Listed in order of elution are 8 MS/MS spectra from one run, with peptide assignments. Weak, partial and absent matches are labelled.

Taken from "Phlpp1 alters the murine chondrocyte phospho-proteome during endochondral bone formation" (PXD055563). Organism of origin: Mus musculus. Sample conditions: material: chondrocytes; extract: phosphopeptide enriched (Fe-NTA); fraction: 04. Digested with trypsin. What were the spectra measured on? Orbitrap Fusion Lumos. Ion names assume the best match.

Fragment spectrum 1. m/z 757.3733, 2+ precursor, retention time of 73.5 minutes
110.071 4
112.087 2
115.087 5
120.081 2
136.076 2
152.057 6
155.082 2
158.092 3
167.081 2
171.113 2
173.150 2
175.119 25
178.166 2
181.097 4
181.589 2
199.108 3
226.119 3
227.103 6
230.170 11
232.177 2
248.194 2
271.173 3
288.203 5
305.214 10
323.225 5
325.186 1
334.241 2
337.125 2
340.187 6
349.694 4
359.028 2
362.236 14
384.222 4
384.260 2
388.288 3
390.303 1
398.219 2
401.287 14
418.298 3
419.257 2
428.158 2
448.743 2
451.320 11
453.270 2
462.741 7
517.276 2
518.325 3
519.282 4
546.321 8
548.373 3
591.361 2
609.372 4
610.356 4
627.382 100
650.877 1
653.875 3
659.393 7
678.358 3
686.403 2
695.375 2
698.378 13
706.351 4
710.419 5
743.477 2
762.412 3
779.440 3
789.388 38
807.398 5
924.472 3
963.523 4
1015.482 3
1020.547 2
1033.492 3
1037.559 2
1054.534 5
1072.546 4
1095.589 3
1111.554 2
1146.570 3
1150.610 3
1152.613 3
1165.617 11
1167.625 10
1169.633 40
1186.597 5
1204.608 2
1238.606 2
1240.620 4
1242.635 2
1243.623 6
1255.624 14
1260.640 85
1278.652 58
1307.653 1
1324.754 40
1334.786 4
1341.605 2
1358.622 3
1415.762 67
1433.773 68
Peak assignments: y5 (627.382); b5-H3PO4 (789.388); y1 (175.119); y3 (401.287); b1 (362.236); whole tag (305.214); b3 (546.321); PEL internal (340.187); y2 (288.203); y9-H3PO4 (1054.534); y6-H3PO4 (710.419); y5-H2O (609.372); b4 (706.351); y5-NH3 (610.356); a3 (518.325); a4 (678.358); b7-H3PO4 (1015.482); y1-NH3 (158.092); y3-NH3 (384.260); a1 (334.241); Imm-R-NH3 (112.087); PELL internal (453.270)
Top candidate: [TMTpro]-GPSC[Carbamidomethyl]T[Phospho]PELLR
Reliability: secure, 99%

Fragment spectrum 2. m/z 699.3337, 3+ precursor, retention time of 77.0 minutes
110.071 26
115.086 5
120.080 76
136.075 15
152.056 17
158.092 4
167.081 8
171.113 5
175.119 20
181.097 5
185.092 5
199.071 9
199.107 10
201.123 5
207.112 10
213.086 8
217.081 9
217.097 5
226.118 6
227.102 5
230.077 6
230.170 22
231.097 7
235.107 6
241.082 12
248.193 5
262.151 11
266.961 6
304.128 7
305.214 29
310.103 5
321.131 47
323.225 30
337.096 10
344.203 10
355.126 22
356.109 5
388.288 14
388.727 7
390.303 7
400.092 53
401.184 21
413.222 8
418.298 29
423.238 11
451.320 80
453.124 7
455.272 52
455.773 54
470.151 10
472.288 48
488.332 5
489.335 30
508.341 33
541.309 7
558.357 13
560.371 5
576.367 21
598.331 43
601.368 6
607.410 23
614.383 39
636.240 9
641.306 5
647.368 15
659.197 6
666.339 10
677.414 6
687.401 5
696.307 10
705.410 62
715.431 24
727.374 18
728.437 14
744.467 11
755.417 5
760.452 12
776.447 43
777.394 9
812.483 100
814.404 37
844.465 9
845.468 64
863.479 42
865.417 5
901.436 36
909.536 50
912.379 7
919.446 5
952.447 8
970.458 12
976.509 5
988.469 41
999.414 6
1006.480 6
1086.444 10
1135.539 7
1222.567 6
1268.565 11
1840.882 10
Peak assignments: Imm-F (120.080); b6-H2O (845.468); b4 (705.410); y4 (472.288); b5 (776.447); y6-H3PO4 (598.331); b6 (863.479); y10-H3PO4 (988.469); y8-H3PO4 (814.404); y9-H3PO4 (901.436); b2 (489.335); whole tag (305.214); b1 (418.298); b3 (576.367); y1 (175.119); y7-H3PO4 (727.374); b3-H2O (558.357); y2 (262.151); y6 (696.307); y10 (1086.444); y11-H3PO4 (1135.539); y8 (912.379); a1 (390.303); y5-H3PO4 (541.309); a4 (677.414); y12-H3PO4 (1222.567); y9 (999.414); b4-H2O (687.401); y1-NH3 (158.092)
Top candidate: [TMTpro]-IASEASFSSSEGS[Phospho]PLSR
Reliability: secure, 99%

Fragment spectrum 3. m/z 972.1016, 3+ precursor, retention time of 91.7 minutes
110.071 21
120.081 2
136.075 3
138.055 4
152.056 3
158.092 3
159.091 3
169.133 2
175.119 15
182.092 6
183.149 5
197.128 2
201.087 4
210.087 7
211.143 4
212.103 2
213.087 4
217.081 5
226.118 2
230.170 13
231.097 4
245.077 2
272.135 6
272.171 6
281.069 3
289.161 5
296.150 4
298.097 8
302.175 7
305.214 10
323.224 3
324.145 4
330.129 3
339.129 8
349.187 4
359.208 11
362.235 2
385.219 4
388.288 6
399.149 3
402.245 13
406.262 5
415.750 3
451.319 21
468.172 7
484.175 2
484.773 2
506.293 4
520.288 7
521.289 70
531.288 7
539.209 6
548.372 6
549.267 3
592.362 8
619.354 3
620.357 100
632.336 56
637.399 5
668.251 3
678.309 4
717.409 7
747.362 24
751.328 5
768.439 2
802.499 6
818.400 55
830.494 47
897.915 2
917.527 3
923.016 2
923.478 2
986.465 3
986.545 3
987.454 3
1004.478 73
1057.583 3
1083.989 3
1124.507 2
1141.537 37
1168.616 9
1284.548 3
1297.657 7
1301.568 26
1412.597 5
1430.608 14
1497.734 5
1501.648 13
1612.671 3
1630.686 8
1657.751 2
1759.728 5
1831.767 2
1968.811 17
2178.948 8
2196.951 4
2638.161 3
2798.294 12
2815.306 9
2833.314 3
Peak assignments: b3 (620.357); y8 (1004.478); b2 (521.289); y5 (632.336); y7 (818.400); b5 (830.494); y9 (1141.537); y10 (1301.568); y6 (747.362); Imm-H (110.071); y1 (175.119); y11 (1430.608); y12 (1501.648); y3 (402.245); whole tag (305.214); a3 (592.362); y13 (1630.686); C[Carbamidomethyl]H internal (298.097); b4 (717.409); y4 (531.288); y2-NH3 (272.135); a5 (802.499); PL-CO internal (183.149); y2 (289.161); y14 (1759.728); y12²⁺ (751.328); y11-H2O (1412.597); DT internal (217.081); b1 (406.262); PL internal (211.143); y19-H3PO4 (2196.951); AE internal (201.087); TE internal (231.097); HW internal (324.145); HW-CO internal (296.150); y3-NH3 (385.219); TE-H2O internal (213.087); b7-H3PO4 (986.545); y13-H2O (1612.671); b6 (917.527); b8-H3PO4 (1057.583); y10-NH3 (1284.548); y8-NH3 (987.454); Imm-W (159.091); y1-NH3 (158.092); y8-H2O (986.465); AEE internal (330.129); y9-NH3 (1124.507); C[Carbamidomethyl]HW internal (484.175); VP internal (197.128); VP-CO internal (169.133)
Top candidate: [TMTpro]-TDVPLSS[Phospho]AEEAEC[Carbamidomethyl]HWADTELNR
Reliability: secure, 98%

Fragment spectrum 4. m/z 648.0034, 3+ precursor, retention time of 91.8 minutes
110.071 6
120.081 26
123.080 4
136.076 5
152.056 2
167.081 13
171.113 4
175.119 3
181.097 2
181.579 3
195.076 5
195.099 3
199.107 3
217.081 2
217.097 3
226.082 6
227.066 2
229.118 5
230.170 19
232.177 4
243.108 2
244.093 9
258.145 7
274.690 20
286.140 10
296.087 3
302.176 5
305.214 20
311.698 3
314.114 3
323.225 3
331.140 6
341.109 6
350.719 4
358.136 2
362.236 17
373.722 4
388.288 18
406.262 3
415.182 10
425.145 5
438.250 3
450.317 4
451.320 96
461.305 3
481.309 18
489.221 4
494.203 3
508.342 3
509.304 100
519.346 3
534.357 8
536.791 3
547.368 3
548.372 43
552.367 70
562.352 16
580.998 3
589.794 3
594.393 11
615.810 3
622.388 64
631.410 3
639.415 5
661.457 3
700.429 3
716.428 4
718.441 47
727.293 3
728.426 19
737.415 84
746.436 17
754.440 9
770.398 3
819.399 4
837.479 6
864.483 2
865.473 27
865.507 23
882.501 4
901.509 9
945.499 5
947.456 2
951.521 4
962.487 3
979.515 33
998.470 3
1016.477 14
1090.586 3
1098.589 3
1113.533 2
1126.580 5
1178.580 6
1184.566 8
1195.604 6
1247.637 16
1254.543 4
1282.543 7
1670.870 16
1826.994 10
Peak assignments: b2 (509.304); y1 (451.320); b4 (737.415); y2 (552.367); b3 (622.388); y4-H3PO4 (718.441); b6 (979.515); b5 (865.473); Imm-F (120.081); y5-H3PO4 (865.507); whole tag (305.214); a2 (481.309); b1 (362.236); a3 (594.393); DQ internal (244.093); y2-H2O (534.357); b8-H3PO4 (1195.604); a5 (837.479); ID internal (229.118); b7 (1126.580); a6 (951.521); PT-CO internal (171.113); b6-NH3 (962.487); y3-H2O (631.410); a7 (1098.589); PT internal (199.107); DQN internal (358.136); QN internal (243.108); PT-H2O internal (181.097)
Top candidate: [TMTpro]-GFIDQNFS[Phospho]PTK[TMTpro]
Reliability: secure, 99%

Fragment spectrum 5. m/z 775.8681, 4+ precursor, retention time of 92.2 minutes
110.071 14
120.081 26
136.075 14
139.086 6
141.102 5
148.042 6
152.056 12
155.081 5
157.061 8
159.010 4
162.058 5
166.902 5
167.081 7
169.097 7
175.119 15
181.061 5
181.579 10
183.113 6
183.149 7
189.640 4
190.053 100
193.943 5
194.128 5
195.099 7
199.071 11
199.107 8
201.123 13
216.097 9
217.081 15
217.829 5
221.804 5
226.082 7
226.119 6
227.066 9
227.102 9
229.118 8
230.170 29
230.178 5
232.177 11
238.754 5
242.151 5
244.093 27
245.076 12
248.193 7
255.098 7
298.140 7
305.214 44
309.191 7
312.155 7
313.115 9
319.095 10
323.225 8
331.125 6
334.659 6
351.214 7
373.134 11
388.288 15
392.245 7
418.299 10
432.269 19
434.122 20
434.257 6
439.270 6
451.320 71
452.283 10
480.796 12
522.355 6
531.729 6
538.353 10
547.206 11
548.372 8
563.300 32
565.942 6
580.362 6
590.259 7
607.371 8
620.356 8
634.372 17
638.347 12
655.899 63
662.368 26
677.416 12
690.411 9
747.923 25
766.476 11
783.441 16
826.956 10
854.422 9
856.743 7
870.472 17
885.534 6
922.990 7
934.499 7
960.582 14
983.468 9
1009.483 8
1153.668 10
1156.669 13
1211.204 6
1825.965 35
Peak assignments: b1 (190.053); y1 (451.320); y9²⁺ (655.899); whole tag (305.214); Imm-F (120.081); y11-H3PO4²⁺ (747.923); b3 (434.122); y5²⁺ (432.269); y14-H3PO4²⁺ (870.472); y12-H3PO4²⁺ (783.441); y6 (960.582); y6²⁺ (480.796); b4 (547.206); y4 (766.476); b2 (319.095); y13-H3PO4²⁺ (826.956); y10-H3PO4²⁺ (690.411); DQS-H2O internal (313.115); y8²⁺ (607.371); b2-CH4SO (255.098); PPR internal (351.214); DQS internal (331.125); a1 (162.058)
Top candidate: [Acetyl]-M[Oxidation]EDIDQSSLVSSSADS[Phospho]PPRPPPAFK[TMTpro]
Reliability: secure, 99%

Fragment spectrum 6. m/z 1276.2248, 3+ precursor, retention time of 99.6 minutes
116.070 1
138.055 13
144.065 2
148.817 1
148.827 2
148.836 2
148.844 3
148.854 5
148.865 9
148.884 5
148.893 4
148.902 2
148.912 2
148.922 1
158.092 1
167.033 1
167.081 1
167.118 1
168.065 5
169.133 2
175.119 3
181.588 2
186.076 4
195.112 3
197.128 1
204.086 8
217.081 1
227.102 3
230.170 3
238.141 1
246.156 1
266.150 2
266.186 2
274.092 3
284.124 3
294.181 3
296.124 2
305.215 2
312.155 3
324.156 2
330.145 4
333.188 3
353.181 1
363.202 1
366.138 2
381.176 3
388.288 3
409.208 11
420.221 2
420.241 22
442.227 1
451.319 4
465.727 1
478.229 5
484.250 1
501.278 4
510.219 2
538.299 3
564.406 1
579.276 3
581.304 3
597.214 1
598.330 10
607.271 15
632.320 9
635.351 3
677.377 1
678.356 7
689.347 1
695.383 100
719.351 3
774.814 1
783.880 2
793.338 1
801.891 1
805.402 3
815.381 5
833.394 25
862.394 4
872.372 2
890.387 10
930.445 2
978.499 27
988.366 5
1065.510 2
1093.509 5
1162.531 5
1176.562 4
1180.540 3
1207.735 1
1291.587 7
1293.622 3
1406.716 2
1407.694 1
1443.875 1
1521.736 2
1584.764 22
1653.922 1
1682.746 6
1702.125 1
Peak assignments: y7 (695.383); y10 (978.499); b5 (833.394); b1 (420.241); y16-H3PO4 (1584.764); PPVD internal (409.208); y6 (598.330); b3 (632.320); y7-NH3 (678.356); y13-H3PO4 (1291.587); y16 (1682.746); b7 (1093.509); PGEPP internal (478.229); b8-H2O (1162.531); b5-H2O (815.381); y5 (501.278); y12-H3PO4 (1176.562); y1 (175.119); b9 (1293.622); PPV internal (294.181); PVD internal (312.155); EP internal (227.102); EPG internal (284.124); y3 (333.188); a5 (805.402); y6-NH3 (581.304); PGEP internal (381.176); PP internal (195.112); b4 (719.351); b8 (1180.540); PV-CO internal (169.133); whole tag (305.215); PEP internal (324.156); a7 (1065.510); b6 (930.445); b10 (1406.716); PPA internal (266.150); b11 (1521.736); PPPA internal (363.202); PP-CO internal (167.118); y5-NH3 (484.250); y7-H2O (677.377); PV internal (197.128); PYSLLD internal (689.347); y2 (246.156); DT internal (217.081); PPAS internal (353.181); y1-NH3 (158.092)
Top candidate: [TMTpro]-DPDSNPYSLLDTS[Phospho]EPEPPVDS[Phospho]EPGEPPPASAR
Reliability: uncertain, 60%
Other contenders: [TMTpro]-DPDSNPYSLLDT[Phospho]SEPEPPVDS[Phospho]EPGEPPPASAR (outside chance, 35%)

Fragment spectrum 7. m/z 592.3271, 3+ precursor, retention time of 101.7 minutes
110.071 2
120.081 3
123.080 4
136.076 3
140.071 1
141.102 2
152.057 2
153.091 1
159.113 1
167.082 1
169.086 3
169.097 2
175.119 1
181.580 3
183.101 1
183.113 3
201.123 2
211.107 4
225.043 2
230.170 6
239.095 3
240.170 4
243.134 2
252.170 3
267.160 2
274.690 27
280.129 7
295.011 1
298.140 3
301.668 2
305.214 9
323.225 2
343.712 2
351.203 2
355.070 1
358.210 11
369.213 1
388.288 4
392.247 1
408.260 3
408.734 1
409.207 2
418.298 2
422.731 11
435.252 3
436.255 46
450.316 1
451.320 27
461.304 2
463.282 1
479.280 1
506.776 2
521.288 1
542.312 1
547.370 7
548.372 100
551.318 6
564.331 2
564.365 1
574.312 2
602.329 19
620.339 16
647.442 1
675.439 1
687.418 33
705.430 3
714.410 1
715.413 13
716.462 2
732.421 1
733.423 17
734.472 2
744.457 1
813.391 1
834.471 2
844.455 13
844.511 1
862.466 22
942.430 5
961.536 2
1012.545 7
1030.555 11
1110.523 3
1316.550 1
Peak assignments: y2 (548.372); b1 (436.255); y2²⁺ (274.690); y1 (451.320); b3-H3PO4 (602.329); b4-H3PO4 (715.413); b5-H3PO4 (844.455); b7-H3PO4 (1030.555); whole tag (305.214); b5 (942.430); a1 (408.260); b7-H2O (1110.523); y4-H2O (716.462); y4 (734.472); LE internal (243.134); b4 (813.391); y3 (647.442)
Top candidate: [TMTpro]-MPS[Phospho]LEVSVPK[TMTpro]
Reliability: secure, 99%

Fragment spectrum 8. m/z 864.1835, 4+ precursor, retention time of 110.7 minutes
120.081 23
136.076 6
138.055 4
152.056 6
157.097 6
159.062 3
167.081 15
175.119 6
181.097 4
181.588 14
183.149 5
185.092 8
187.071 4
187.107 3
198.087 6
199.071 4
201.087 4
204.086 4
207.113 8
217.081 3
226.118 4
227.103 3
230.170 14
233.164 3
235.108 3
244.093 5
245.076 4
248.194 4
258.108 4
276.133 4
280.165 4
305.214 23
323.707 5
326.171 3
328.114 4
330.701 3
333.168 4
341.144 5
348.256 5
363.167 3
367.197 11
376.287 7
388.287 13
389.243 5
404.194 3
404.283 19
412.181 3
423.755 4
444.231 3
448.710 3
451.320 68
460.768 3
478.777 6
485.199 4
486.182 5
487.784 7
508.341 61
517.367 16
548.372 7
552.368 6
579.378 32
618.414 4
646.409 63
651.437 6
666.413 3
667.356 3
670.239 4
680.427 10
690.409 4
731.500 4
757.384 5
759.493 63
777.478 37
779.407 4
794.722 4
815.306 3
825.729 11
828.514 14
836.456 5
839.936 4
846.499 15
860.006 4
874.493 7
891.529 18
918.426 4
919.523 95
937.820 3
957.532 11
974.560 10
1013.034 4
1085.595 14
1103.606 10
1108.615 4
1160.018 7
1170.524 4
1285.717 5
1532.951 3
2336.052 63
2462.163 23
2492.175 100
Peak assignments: b5 (919.523); y1 (451.320); b4 (759.493); b3 (646.409); y2 (508.341); y5 (777.478); y3 (579.378); whole tag (305.214); Imm-F (120.081); b1 (404.283); a5 (891.529); b2 (517.367); PS-H2O internal (167.081); y6-H3PO4 (846.499); b7-H2O (1085.595); b7 (1103.606); y7-H3PO4 (974.560); y4 (680.427); PS internal (185.092); SF-CO internal (207.113); a1 (376.287); y7-H3PO4²⁺ (487.784); PS-CO internal (157.097); y5²⁺ (389.243); b9-H2O (1285.717); AGD internal (244.093); y6-H3PO4²⁺ (423.755); GEA internal (258.108); GE internal (187.071); FQ internal (276.133); EA internal (201.087); a4 (731.500); a3 (618.414); SF internal (235.108); SFQ internal (363.167); SV internal (187.107)
Top candidate: [TMTpro]-VLELC[Carbamidomethyl]PSISFQSTGEAGDSVQS[Phospho]PTAGK[TMTpro]
Reliability: secure, 99%